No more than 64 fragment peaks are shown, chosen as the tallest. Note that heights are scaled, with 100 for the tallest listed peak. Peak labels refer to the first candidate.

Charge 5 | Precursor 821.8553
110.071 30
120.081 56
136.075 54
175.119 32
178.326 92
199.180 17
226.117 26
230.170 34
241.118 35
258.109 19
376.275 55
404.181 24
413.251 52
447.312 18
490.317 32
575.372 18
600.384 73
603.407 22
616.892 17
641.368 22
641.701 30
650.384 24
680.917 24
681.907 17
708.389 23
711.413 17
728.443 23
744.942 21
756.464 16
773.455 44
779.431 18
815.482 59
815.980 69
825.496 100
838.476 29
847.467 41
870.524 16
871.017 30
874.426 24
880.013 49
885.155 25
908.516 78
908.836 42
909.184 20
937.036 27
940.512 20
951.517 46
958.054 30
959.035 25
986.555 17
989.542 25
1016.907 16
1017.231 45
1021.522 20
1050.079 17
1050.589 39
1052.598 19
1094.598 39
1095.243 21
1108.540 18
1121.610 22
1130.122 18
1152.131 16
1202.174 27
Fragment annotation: 175.119 -> y1 | 600.384 -> y6 | 728.443 -> y7 | 825.496 -> y8 | 413.251 -> y8²⁺ | 940.512 -> y9 | 650.384 -> b8²⁺ | 756.464 -> b10²⁺ | 870.524 -> b12²⁺ | 1050.079 -> b15²⁺ | 1152.131 -> b17²⁺ | 908.516 -> b21³⁺ | 951.517 -> b22³⁺ | 711.413 -> y7-NH3 | 110.071 -> immonium H | 120.081 -> immonium F | 230.170 -> tag ion | 1050.589 -> b15²⁺ isotope
Likeliest peptide: [+229.1629]-AAAEEQIK[+229.1629]VLEVTEEFGVHLAELTVDPQGALAIR (0.90)
Chemical formula: C178[13C]8H304N44[15N]2O57 | Theoretical neutral mass: 4104.2513 Da | Explained intensity: 33% | Order taken from the database: A1-K8, V9-L10, E11-V12, T13-E15, F16-G17, V18-A21, L23-V25, G29-I33

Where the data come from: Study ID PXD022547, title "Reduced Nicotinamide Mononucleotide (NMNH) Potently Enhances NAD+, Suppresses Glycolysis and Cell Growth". Sample from Homo sapiens. Proteins extracted in 8 M urea, reduced, alkylated, trypsin digested 14 h, TMT sixplex labelled, pooled, desalted, HPLC fractionated; nano-LC-MS/MS on Orbitrap Fusion Lumos in data-dependent acquisition. Experimental condition: material: cultured cells. The digestion used trypsin. Fragment spectra were generated by HCD and measured on Orbitrap Fusion Lumos.